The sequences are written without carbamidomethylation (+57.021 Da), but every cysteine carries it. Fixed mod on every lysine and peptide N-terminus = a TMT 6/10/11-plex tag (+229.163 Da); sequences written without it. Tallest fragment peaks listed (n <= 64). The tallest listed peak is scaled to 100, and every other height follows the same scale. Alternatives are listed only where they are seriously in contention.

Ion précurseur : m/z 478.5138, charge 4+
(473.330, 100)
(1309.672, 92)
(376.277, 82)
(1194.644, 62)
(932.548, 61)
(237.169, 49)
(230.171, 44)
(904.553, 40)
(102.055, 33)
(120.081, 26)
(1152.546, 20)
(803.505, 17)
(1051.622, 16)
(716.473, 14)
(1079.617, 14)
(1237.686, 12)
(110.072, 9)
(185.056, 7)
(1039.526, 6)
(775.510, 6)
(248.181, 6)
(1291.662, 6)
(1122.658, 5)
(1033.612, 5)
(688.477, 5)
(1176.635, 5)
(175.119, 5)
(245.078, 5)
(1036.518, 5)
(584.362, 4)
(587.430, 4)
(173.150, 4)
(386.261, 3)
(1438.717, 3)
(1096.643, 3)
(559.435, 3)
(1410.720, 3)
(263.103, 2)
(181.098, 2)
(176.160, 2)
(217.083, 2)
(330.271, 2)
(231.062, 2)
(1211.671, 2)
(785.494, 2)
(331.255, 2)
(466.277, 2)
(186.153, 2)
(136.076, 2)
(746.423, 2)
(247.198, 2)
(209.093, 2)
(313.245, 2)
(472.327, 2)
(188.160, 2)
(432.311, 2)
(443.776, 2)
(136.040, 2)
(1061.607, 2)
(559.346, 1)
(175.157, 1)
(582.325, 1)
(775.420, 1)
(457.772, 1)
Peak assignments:
m/z 376.277: y1 +K
m/z 473.330: y2 +P
m/z 237.169: y2++
m/z 587.430: b1 +K
m/z 716.473: b2 +E
m/z 803.505: b3 +S
m/z 932.548: b4 +E
m/z 1079.617: b5 +F
m/z 1194.644: b6 +D
m/z 1309.672: b7 +D
m/z 1438.717: b8 +E
m/z 584.362: y3-H2O
m/z 785.494: b3-H2O
m/z 457.772: b4-H2O++
m/z 1061.607: b5-H2O
m/z 1176.635: b6-H2O
m/z 1291.662: b7-H2O
m/z 559.435: a1
m/z 688.477: a2
m/z 775.510: a3
m/z 904.553: a4
m/z 1051.622: a5
m/z 1410.720: a8
m/z 217.083: int. ES
m/z 231.062: int. DD
m/z 245.078: int. DE
m/z 263.103: int. FD
m/z 102.055: immonium E
m/z 120.081: immonium F
m/z 230.171: cleaved tag
Hits:
- KESEFDDEPK (confident)
Modifications: only the fixed ones
Chemical formula: C76[13C]12H138N15[15N]3O28
Calculated mass: 1910.0242 Da
Explained intensity: 85%
Bond coverage: 9 of 9
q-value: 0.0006
Organism: Homo sapiens
Neutral mass: 1910.026 Da
Stretches of unproven order: none

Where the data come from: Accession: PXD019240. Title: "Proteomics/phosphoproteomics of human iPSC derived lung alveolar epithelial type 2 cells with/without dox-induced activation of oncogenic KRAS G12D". The sample was obtained from Homo sapiens. Conditions of this sample: strain: iPSC line with NKX2-1 GFP and SFTPC tdTomato reporters; material: iPSC-derived alveolar epithelial type 2 cells; genotype: doxycycline-inducible KRAS G12D in AAVS1; extract: whole proteome; tmt mix: doxycycline vs vehicle. Proteolysis was carried out with trypsin. Measured on Q Exactive HF-X. Charge deconvolution was applied to those fragments whose charge was readable.